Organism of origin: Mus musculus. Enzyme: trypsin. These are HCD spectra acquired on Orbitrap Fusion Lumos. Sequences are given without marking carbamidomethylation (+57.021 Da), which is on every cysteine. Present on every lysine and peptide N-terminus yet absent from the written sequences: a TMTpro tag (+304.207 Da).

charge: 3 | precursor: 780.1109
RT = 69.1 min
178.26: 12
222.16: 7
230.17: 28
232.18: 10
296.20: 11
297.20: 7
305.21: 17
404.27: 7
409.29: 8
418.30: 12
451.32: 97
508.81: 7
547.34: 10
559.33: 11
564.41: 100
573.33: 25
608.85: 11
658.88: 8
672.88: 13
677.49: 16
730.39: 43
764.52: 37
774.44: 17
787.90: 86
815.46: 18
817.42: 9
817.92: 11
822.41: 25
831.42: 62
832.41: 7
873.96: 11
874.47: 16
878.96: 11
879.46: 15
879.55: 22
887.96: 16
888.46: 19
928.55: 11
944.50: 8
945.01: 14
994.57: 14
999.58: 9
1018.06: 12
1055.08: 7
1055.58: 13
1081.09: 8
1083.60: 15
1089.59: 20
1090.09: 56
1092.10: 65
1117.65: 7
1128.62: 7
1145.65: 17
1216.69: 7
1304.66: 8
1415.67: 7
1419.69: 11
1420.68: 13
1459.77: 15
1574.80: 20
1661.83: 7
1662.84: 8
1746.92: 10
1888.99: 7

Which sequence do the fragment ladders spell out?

The neutral mass calculated from the precursor m/z 780.1109 and charge 3+ is 2337.311 Da.

y series, read from the C-terminus, beginning at water plus a proton (19.018):
y1 451.32: +432.30 = K(+304.21)
y2 564.41: +113.09 = L/I
y3 677.49: +113.08 = L/I
y4 764.52: +87.03 = S
y5 879.55: +115.03 = D
y6 994.57: +115.02 = D
Whole peptide (MH+) minus the last y ion: 1343.75 = unidentified residues

With a proton (1.007) as the starting point, the b ladder from the N-terminus reads:
b1 418.30: +417.29 = L/I with the terminal +304.21
b2 547.34: +129.04 = E
b? 1145.65: +598.31 = unidentified residues
b? 1216.69: +71.04 = A
b? 1459.77: +243.08 = a gap that fits D + Q, or E + N (order open)
b? 1574.80: +115.03 = D
b? 1661.83: +87.03 = S
From: last b ion; to: whole peptide (MH+ - H2O); difference: 658.48 = unidentified residues

Across the two ladders, b 1216.69 to the complement of y 994.57: 128.07 = Q

Together the steps give LE(598.31 Da)AQDDSLLK, with each open stretch written as its mass. Read L as L or I.

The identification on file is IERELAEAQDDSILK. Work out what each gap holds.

598.31 = RELAE (calculated 598.307)
Total: 2337.304 Da calculated, 2337.311 Da from the precursor.

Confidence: 0.99
Peaks accounted for: y2 (564.41) | y1 (451.32) | b11(2+) (787.90) | b12(2+) (831.42) | b10(2+) (730.39) | y4 (764.52) | b12-H2O(2+) (822.41) | b7(2+) (573.33) | y5 (879.55) | b11 (1574.80) | b13(2+) M+1 (888.46) | b4-NH3 (815.46) | b7 (1145.65) | prec-NH3(3+) (774.44) | intact tag (305.21) | y3 (677.49) | b13(2+) (887.96) | b10 (1459.77) | b13-H2O(2+) M+1 (879.46) | b14(2+) M+1 (945.01) | y6 (994.57) | b9(2+) (672.88) | b1 (418.30) | b5-NH3 (928.55) | b8(2+) (608.85) | b13-H2O(2+) (878.96) | b2 (547.34) | b6-NH3 (999.58) | b12 M+1 (1662.84) | b14(2+) (944.50) | b7-NH3 (1128.62) | b8 (1216.69) | b6(2+) (508.81) | b12 (1661.83) | a7 (1117.65)